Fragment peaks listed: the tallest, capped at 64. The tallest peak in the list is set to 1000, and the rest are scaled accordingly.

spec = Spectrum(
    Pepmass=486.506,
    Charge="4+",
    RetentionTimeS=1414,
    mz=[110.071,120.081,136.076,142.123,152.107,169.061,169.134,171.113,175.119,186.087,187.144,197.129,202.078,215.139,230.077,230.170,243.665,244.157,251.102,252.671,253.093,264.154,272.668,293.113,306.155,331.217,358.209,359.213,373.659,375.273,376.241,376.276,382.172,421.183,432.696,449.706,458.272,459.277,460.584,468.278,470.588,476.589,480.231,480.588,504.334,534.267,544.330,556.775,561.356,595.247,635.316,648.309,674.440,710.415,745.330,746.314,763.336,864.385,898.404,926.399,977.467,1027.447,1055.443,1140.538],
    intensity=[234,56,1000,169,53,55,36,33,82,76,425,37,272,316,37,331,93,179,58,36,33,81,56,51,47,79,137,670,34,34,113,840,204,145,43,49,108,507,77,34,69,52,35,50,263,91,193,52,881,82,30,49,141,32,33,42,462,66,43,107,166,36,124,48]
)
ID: ITPAHDINDYEIGQK[+229.1629]
ID confidence: 0.99
Monoisotopic mass: 1941.9999 Da
Explained intensity: 57%
Stretches of unproven order: I1-T2, P3-D6, I7-D9
Peak annotations:
110.071  imm. H
136.076  imm. Y
171.113  internal IG
186.087  internal GQ
187.144  a2
197.129  b2-H2O
215.139  b2
230.077  internal ND
230.170  cleaved tag
244.157  y2-NH3(2+)
252.671  y2(2+)
253.093  internal HD
272.668  y3-NH3(2+)
293.113  internal YE
306.155  internal PAH
376.276  y1
421.183  internal PAHD
480.231  b9-H2O(2+)
504.334  y2
534.267  internal PAHDI
544.330  y3-NH3
561.356  y3
635.316  b6
648.309  internal PAHDIN
674.440  y4
977.467  b9
1140.538  b10

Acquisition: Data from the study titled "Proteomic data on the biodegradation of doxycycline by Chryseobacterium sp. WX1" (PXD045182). The sample was obtained from Chryseobacterium sp. P567. The sample: strain: WX1; material: cells; time: 24 h; medium: doxycycline degradation medium. The peptides come from proteins digested with trypsin. Instrument: Orbitrap Exploris 480 (fragmentation by HCD).